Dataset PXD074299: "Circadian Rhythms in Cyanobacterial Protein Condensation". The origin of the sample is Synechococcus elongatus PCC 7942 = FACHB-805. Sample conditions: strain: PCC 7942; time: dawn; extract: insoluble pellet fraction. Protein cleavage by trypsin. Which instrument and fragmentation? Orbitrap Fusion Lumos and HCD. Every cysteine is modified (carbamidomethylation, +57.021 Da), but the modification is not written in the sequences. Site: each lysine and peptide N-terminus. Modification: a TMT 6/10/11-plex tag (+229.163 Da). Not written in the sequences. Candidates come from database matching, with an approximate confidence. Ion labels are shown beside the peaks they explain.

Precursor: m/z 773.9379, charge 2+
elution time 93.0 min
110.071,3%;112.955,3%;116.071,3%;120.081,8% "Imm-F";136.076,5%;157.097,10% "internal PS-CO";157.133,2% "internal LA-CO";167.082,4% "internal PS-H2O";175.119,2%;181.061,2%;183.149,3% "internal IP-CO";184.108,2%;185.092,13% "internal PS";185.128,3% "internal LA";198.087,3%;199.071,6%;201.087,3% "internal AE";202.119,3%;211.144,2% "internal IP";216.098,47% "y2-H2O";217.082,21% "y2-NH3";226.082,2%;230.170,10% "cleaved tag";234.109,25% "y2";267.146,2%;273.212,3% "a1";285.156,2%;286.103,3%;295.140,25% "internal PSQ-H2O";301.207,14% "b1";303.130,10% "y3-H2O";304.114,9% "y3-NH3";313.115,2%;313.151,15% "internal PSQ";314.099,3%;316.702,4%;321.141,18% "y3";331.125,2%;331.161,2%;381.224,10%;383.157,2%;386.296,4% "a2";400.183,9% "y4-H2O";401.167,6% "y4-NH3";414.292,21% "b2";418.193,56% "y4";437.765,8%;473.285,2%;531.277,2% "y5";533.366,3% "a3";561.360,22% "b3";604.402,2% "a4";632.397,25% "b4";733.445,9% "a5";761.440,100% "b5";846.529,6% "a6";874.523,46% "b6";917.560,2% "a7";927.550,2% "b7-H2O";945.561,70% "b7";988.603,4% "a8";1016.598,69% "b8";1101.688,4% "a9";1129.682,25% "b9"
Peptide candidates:
#1 ALFAELAAIPSQS (secure)
Modifications: only the fixed ones
Molecular formula: C68[13C]4H116N15[15N]O21
Theoretical neutral mass: 1545.8605 Da
Backbone bonds with an ion: 11 of 12
Taxon: Synechococcus elongatus
Residues the ladder does not order: Q12-S13